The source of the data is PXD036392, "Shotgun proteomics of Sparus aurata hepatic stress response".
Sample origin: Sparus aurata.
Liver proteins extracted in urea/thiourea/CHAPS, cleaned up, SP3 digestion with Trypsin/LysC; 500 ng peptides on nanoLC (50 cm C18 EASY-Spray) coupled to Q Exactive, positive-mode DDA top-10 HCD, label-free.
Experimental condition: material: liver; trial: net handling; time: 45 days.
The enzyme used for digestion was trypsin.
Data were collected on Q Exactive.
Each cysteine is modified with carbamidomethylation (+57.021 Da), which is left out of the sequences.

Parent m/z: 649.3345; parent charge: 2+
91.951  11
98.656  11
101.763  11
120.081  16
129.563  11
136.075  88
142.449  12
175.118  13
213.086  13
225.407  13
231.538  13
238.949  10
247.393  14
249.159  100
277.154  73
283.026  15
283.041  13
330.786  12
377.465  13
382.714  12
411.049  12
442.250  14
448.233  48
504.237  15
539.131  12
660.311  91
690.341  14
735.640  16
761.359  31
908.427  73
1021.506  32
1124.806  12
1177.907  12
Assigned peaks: [(175.118, "y1"), (448.233, "y3"), (660.311, "y5"), (761.359, "y6"), (908.427, "y7"), (1021.506, "y8"), (277.154, "b2"), (249.159, "a2"), (213.086, "internal-PD"), (120.081, "imm. F"), (136.075, "imm. Y")]
Sequence: IYIFTPDLCR
Estimated confidence: almost certain
PTMs: only the fixed ones; Formula: C60H92N14O16S; Precursor mass error: +0.6 ppm; Cleavages seen: 6 of 9; Protein's organism: Sparus aurata; Neutral mass: 1296.654 Da